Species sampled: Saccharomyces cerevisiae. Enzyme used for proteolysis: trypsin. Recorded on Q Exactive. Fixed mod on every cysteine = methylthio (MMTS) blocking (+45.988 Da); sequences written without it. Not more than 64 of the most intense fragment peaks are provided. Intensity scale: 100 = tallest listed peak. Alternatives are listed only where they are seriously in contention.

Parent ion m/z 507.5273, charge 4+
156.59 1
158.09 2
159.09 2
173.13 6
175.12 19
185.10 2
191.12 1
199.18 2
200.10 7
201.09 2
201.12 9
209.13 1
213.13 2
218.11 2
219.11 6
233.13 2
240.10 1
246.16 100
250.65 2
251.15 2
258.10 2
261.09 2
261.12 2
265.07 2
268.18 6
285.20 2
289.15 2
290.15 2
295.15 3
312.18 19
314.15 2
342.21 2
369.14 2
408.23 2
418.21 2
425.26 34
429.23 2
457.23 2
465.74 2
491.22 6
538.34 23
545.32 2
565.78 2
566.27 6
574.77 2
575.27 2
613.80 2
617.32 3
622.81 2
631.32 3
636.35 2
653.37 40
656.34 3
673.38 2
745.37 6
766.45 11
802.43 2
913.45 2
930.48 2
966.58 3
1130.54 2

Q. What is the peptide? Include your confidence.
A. KRPYQQEMSLLDILHR (near certain, 99%)

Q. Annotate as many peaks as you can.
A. y1 (175.12), y2 (312.18), y2^2 (156.59), y3 (425.26), y3^2 (213.13), y4 (538.34), y5 (653.37), y6 (766.45), y8 (966.58), b2 (285.20), b4 (545.32), b5 (673.38), b7 (930.48), b7^2 (465.74), b9^2 (574.77), b10^2 (631.32), b12^2 (745.37), y1-NH3 (158.09), y2-NH3 (295.15), y3-NH3 (408.23), y5-NH3 (636.35), b2-NH3 (268.18), b5-NH3 (656.34), b7-NH3 (913.45), b7-NH3^2 (457.23), b9-H2O (1130.54), b9-NH3^2 (566.27), b10-NH3^2 (622.81), internal-SL-CO (173.13), internal-SL (201.12), internal-PY-CO (233.13), internal-QE-H2O (240.10), internal-LH (251.15), internal-QE (258.10), internal-EM (261.09), internal-PY (261.12), internal-SLLD (429.23), b9^2 13C (575.27)

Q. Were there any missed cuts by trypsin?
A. Number missed: 1, directly after K1.

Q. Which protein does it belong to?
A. Transcriptional regulatory protein SIN3 (SIN3, P22579), residues 1056 to 1071.

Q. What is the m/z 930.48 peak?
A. What appears at m/z 930.48 is b7, namely the first 7 residues (KRPYQQE), charge 1+.

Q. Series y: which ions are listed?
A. y1, y2, y3, y4, y5, y6 and y8.